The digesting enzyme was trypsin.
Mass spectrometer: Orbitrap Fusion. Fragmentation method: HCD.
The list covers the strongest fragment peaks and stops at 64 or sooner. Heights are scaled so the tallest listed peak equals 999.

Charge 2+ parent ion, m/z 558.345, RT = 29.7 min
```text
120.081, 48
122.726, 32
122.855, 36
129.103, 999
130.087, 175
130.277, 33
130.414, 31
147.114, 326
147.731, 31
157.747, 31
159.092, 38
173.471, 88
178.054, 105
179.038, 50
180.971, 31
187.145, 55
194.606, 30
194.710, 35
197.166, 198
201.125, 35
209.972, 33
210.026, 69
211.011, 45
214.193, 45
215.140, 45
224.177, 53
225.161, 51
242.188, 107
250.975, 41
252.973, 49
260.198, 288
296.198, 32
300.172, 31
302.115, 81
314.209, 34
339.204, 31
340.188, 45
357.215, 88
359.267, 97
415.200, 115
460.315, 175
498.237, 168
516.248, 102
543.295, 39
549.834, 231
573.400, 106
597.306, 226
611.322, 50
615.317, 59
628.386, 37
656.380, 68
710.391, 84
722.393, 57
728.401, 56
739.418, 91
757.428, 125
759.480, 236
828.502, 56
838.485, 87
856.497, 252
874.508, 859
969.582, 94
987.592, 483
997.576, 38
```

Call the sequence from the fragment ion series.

The precursor's neutral mass is 1114.675 Da, given m/z 558.345 and charge 2+.

The y-ion series, read from the C-terminus, with a start of 19.018 (water plus a proton):
y1 147.114: +128.096 = K
y2 260.198: +113.084 = L/I
y3 359.267: +99.069 = V
y4 460.315: +101.048 = T
y5 573.400: +113.085 = L/I
y6 759.480: +186.080 = W
y7 874.508: +115.028 = D
y8 987.592: +113.084 = L/I
Intact peptide (MH+) less the final y ion: 128.09 = K

The b series is read from the N-terminus and starts from a proton (1.007):
b2 242.188: +241.181 = a gap that could be K + L/I
b3 357.215: +115.027 = D
b4 543.295: +186.080 = W
b5 656.380: +113.085 = L/I
b6 757.428: +101.048 = T
b7 856.497: +99.069 = V
b8 969.582: +113.085 = L/I
Last b -> MH+ - H2O (whole peptide): 128.09 = K

The peptide matched here is KIDWLTVLK; its mass is calculated as 1114.675 Da. The ladders do not distinguish L from I.

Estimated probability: 0.99
Annotation: y1-H2O = 129.103; y7 = 874.508; y8 = 987.592; y1 = 147.114; y2 = 260.198; b7 = 856.497; y6 = 759.480; precursor-NH3++ = 549.834; y4 = 460.315; y1-NH3 = 130.087; b6 = 757.428; int(IDW) = 415.200; b2 = 242.188; y5 = 573.400; int(DWLT) = 516.248; y3 = 359.267; b8 = 969.582; b6-H2O = 739.418; b3 = 357.215; b7-H2O = 838.485; int(DW) = 302.115; b5 = 656.380; a7 = 828.502; int(LT-CO) = 187.145; b2-H2O = 224.177; b2-NH3 = 225.161; a2 = 214.193; b3-NH3 = 340.188; int(LT) = 215.140; b4 = 543.295; Imm-W = 159.092; a5 = 628.386; int(TV) = 201.125; int(LTV) = 314.209; int(LTV-H2O) = 296.198; int(WL) = 300.172; b3-H2O = 339.204